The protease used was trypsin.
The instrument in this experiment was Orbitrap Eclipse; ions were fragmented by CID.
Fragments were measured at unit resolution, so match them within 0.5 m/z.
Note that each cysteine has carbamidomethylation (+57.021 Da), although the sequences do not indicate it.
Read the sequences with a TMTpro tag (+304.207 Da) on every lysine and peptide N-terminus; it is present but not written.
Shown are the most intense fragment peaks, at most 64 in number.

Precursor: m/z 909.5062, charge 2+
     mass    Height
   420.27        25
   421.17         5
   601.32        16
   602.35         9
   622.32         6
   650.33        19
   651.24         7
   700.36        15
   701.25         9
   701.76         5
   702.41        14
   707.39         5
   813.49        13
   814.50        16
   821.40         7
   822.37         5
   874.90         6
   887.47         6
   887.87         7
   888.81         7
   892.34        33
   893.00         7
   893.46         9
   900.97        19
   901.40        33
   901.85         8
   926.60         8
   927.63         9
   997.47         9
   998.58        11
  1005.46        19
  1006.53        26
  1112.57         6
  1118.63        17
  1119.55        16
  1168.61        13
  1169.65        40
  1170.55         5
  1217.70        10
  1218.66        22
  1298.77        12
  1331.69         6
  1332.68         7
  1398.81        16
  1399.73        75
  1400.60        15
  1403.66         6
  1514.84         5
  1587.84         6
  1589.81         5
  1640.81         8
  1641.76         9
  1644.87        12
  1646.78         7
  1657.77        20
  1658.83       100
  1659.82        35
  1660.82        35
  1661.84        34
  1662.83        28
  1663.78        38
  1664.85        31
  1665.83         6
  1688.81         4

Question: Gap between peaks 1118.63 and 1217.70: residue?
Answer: Peak-to-peak difference 99.07; matches valine (V), residue mass 99.07.

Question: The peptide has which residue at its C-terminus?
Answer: Arginine [R].

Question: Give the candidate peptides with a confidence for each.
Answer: DTEGNALLVNALQR - confident

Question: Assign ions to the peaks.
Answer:
m/z 420.27: b1
m/z 421.17: b1 isotope
m/z 601.32: y5
m/z 622.32: a3
m/z 650.33: b3
m/z 651.24: b3 isotope
m/z 700.36: y6
m/z 701.25: y6 isotope
m/z 707.39: b4
m/z 813.49: y7
m/z 821.40: b5
m/z 892.34: b6
m/z 901.40: parent-NH3++
m/z 926.60: y8
m/z 997.47: y9
m/z 1005.46: b7
m/z 1118.63: b8
m/z 1168.61: y11
m/z 1217.70: b9
m/z 1331.69: b10
m/z 1398.81: y13

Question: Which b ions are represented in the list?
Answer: b1, b3, b4, b5, b6, b7, b8, b9 and b10.

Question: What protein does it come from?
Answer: Trehalose synthase (KY5_0700, A0A291Q2I5), residues 329 to 342.

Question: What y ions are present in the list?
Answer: y5, y6, y7, y8, y9, y11 and y13.